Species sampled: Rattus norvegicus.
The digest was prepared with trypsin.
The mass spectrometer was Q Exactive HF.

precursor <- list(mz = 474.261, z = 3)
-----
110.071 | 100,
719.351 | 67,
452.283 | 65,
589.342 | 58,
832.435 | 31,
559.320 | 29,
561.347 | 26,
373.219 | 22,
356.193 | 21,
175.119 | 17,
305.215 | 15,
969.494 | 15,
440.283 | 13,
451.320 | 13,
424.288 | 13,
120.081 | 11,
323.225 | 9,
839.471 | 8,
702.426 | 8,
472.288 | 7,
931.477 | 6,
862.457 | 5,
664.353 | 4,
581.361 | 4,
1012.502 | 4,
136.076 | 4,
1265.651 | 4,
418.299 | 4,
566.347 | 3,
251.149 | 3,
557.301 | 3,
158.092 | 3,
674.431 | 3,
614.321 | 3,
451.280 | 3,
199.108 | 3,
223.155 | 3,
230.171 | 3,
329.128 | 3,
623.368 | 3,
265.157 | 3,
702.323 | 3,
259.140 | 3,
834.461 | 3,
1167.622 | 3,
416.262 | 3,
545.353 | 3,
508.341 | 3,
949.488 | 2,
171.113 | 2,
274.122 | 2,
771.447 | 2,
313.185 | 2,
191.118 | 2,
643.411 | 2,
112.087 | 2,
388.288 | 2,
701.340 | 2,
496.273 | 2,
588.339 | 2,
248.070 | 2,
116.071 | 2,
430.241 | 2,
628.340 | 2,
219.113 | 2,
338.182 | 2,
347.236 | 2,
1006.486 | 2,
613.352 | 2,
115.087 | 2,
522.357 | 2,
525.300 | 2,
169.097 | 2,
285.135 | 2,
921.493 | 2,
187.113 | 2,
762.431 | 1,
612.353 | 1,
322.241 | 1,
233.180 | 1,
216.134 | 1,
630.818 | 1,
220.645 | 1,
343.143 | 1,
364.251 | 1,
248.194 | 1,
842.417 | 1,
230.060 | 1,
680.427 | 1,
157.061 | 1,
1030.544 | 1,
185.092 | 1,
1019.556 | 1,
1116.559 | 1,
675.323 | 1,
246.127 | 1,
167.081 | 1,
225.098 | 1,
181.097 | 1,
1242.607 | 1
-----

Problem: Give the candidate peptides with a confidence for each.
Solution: {"[+304.2071]-FHLC[+57.0215]SVPTR": "99%"}

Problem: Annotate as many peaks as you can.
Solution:
m/z 110.07: immonium H
m/z 112.09: immonium R-NH3
m/z 120.08: immonium F
m/z 158.09: y1-NH3
m/z 171.11: int. PT-CO
m/z 175.12: y1
m/z 181.10: int. PT-H2O
m/z 187.11: y3^2+
m/z 199.11: int. PT
m/z 223.16: int. HL-CO
m/z 230.06: int. C[+57.0215]S-H2O
m/z 246.13: int. LC[+57.0215]-CO
m/z 248.07: int. C[+57.0215]S
m/z 251.15: int. HL
m/z 259.14: y2-NH3
m/z 274.12: int. LC[+57.0215]
m/z 305.22: cleaved tag
m/z 356.19: y3-NH3
m/z 373.22: y3
m/z 424.29: a1
m/z 452.28: b1
m/z 472.29: y4
m/z 559.32: y5
m/z 561.35: a2
m/z 589.34: b2
m/z 674.43: a3
m/z 701.34: y6-H2O
m/z 702.32: y6-NH3
m/z 702.43: b3
m/z 719.35: y6
m/z 832.44: y7
m/z 834.46: a4
m/z 862.46: b4
m/z 921.49: a5
m/z 931.48: b5-H2O
m/z 949.49: b5
m/z 969.49: y8
m/z 1030.54: b6-H2O

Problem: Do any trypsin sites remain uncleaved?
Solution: The peptide contains none.

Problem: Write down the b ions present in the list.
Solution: b1, b2, b3, b4 and b5.